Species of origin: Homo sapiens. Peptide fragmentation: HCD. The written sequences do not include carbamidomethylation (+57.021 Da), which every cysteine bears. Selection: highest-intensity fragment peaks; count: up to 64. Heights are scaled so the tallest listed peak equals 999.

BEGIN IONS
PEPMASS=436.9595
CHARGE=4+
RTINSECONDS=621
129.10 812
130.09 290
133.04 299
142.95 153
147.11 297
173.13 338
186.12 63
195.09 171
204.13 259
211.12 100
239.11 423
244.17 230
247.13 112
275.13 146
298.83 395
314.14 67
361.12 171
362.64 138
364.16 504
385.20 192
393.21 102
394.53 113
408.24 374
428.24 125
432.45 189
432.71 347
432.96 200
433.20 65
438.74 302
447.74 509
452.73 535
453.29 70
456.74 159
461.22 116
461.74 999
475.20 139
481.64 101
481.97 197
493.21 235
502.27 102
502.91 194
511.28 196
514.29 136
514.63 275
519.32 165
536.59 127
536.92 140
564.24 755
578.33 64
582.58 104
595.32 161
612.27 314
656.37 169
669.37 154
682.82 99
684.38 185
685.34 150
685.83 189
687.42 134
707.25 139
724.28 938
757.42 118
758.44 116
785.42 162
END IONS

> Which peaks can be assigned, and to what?
147.11: y1
204.13: y2
364.16: y3
493.21: y4
564.24: y5
724.28: y6
362.64: y6 2+
502.91: y13 3+
536.59: y14 3+
239.11: b2
785.42: b7
393.21: b7 2+
461.74: b8 2+
511.28: b9 2+
394.53: b10 3+
461.22: b12 3+
129.10: y1-H2O
130.09: y1-NH3
186.12: y2-H2O
475.20: y4-H2O
707.25: y6-NH3
452.73: b8-H2O 2+
502.27: b9-H2O 2+
211.12: a2
757.42: a7
432.45: precursor-H2O 4+
432.71: precursor-NH3 4+
195.09: int HG
361.12: int CAE
133.04: C(cam) immonium
432.96: precursor-NH3 4+ M+1
536.92: y14 3+ M+1

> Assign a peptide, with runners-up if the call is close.
HTHGPRVHVCAECGK, 0.99

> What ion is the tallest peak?
m/z 461.74 is labelled b8 2+, which refers to the first 8 residues (HTHGPRVH), charge 2+.